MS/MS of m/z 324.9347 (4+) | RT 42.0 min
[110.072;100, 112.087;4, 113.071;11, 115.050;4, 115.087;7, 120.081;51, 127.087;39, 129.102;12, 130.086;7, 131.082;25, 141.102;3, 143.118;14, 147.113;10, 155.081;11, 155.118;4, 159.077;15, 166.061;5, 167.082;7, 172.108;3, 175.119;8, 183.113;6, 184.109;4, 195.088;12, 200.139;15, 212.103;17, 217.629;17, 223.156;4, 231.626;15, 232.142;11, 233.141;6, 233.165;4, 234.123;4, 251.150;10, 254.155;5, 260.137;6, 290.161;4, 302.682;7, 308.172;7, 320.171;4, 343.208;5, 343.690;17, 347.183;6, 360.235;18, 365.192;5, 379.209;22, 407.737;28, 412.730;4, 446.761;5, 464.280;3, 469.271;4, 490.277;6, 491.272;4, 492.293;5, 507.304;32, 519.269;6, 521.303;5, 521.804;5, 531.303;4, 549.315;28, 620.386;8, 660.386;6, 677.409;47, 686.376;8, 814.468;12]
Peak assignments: y1+ +K 147.113, y3+ +GR 360.235, y4+ +F 507.304, y4++ 254.155, y5+ +L 620.386, y6+ +G 677.409, y7+ +H 814.468, y7++ 407.737, y8++ +L 464.280, y9++ +N 521.303, b2+ +TG 159.077, y1-H2O+ 129.102, y1-NH3+ 130.086, y3-NH3+ 343.208, y3-NH3++ 172.108, y4-NH3+ 490.277, y6-NH3+ 660.386, a2+ 131.082, int. GP-CO 127.087, int. GP 155.081, int. PN-CO 184.109, int. HG 195.088, int. PN 212.103, int. LH-CO 223.156, int. LH 251.150, int. LHG 308.172, int. NLH 365.192, int. PNLHG 519.269, immonium H 110.072, immonium R-NH3 112.087, immonium F 120.081, y9++ iso1 521.804
Assignment: TGPNLHGLFGRK, secure
Modified residues: none; Monoisotopic mass: 1295.7099 Da; Residues whose order the peaks leave open: T1-G2, G10-R11

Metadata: Organism of origin: Mus musculus. Recorded for this sample: strain: C57BL/6J; material: hippocampus; time: 7 days after status epilepticus induction. Cleavage enzyme: trypsin. The experiment used Q Exactive as its mass spectrometer.